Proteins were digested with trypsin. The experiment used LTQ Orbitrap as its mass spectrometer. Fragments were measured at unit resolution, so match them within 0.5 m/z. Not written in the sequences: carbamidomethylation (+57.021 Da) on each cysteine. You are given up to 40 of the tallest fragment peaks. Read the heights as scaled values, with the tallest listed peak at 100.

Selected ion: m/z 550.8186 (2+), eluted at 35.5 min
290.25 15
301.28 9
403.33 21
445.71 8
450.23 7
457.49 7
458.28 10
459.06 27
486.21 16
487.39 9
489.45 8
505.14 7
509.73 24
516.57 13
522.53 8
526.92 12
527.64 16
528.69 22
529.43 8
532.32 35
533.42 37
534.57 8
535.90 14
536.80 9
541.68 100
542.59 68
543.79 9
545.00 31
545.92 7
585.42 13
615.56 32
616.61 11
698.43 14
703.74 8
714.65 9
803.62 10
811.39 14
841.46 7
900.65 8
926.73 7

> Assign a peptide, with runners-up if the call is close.
1. ISDAVVLIDR, probability 99%

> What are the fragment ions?
prec-H2O²⁺: 541.68
y5: 615.56
y3: 403.33
b5: 486.21
y2: 290.25
b7: 698.43
b8: 811.39
b6: 585.42
y4: 516.57
y5 isotope: 616.61
y6: 714.65
y8: 900.65
b9: 926.73

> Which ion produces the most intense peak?
It is prec-H2O²⁺ at m/z 541.68: the whole peptide after loss of water.